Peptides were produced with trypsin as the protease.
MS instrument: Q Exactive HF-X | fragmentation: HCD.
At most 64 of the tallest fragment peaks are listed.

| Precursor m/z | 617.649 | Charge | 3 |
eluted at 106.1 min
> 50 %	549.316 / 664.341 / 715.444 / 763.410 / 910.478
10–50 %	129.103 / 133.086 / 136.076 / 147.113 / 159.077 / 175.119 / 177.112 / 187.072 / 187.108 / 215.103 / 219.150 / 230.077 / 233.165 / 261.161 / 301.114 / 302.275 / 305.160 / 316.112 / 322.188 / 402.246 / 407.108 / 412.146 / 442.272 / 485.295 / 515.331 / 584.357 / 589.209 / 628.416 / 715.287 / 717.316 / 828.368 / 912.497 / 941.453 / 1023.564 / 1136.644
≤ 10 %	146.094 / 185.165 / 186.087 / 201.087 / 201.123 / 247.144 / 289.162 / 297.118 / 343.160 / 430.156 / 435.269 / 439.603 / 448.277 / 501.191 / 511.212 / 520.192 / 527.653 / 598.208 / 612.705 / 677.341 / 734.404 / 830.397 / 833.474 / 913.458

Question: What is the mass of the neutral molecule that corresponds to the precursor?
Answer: Taking the proton mass 1.00728 off the m/z and then multiplying by 3 gives 1849.925 Da.

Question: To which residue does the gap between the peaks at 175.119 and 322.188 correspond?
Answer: Subtraction gives 147.069, which matches the residue mass of phenylalanine (F) (147.068).

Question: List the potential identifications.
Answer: {"DAEGQDVLLFVDNIFR": "confident, 99%"}

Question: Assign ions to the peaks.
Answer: {"a2": 159.077, "y1": 175.119, "internal-GQ": 186.087, "b2": 187.072, "internal-DV-CO": 187.108, "internal-AE": 201.087, "internal-DV": 215.103, "internal-FV-CO": 219.150, "internal-DN": 230.077, "internal-LF-CO": 233.165, "internal-FV": 247.144, "internal-LF": 261.161, "internal-GQD": 301.114, "y2-NH3": 305.160, "b3": 316.112, "y2": 322.188, "internal-QDV": 343.160, "internal-EGQD": 430.156, "y3": 435.269, "b5": 501.191, "y4": 549.316, "b6-H2O": 598.208, "y5": 664.341, "b7": 715.287, "y6": 763.410, "b8": 828.368, "y7": 910.478, "a9": 913.458, "b9": 941.453, "y8": 1023.564, "y9": 1136.644}

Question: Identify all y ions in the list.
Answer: y1, y2, y3, y4, y5, y6, y7, y8 and y9.